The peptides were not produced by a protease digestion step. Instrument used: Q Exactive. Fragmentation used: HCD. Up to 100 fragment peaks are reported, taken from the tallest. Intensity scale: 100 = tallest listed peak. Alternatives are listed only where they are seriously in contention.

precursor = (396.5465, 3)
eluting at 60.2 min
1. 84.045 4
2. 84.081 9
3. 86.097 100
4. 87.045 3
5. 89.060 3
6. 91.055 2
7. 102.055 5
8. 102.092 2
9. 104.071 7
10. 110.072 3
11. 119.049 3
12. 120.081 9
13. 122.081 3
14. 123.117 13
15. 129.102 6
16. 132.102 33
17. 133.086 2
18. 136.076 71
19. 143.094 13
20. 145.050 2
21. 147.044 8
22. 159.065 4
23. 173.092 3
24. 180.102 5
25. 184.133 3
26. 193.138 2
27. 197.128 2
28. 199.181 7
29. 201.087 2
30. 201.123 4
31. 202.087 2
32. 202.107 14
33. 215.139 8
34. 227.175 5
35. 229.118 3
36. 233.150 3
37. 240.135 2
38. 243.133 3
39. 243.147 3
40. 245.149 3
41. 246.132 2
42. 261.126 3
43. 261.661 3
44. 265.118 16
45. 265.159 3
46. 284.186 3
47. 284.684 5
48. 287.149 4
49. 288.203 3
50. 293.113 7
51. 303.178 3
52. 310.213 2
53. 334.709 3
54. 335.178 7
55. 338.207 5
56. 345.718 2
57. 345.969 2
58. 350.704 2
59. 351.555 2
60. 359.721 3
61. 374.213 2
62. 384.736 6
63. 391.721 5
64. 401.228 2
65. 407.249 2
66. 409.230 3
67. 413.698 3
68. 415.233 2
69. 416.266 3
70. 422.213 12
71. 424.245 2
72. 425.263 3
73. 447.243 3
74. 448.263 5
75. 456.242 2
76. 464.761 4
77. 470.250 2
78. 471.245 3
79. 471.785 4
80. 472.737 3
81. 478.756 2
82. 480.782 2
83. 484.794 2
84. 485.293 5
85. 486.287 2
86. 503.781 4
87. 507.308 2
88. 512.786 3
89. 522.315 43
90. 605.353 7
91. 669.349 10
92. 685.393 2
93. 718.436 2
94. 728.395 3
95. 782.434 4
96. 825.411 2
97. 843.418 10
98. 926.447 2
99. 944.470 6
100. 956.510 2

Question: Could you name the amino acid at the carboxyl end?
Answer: The residue is leucine or isoleucine (L/I).

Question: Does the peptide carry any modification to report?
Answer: Yes, it bears oxidation on M5.

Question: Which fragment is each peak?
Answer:
- imm(E-H2O), 84.05
- imm(L/I), 86.10
- imm(E), 102.06
- imm(H), 110.07
- y1, 132.10
- imm(Y), 136.08
- internal LL-CO, 199.18
- internal EL-CO, 215.14
- internal LL, 227.18
- internal EL, 243.13
- internal LM[+15.9949], 261.13
- y4^2+, 261.66
- a2, 265.12
- y2, 288.20
- b2, 293.11
- y5-CH4SO^2+, 303.18
- y5^2+, 335.18
- y6-CH4SO^2+, 359.72
- internal LLM[+15.9949], 374.21
- y6^2+, 391.72
- y3-H2O, 407.25
- y7-CH4SO^2+, 416.27
- y3, 425.26
- y7^2+, 448.26
- y8-CH4SO^2+, 480.78
- y8-H2O^2+, 503.78
- y8^2+, 512.79
- y4, 522.32
- y5-CH4SO, 605.35
- y5, 669.35
- y6-CH4SO, 718.44
- y6, 782.43

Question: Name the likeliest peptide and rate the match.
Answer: YELLM[+15.9949]PHRI (prob. 99%)

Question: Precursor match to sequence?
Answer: The calculated m/z is 396.5462, so the error is +0.7 ppm.

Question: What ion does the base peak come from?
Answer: m/z 86.097 represents imm(L/I), namely the immonium ion of leucine or isoleucine.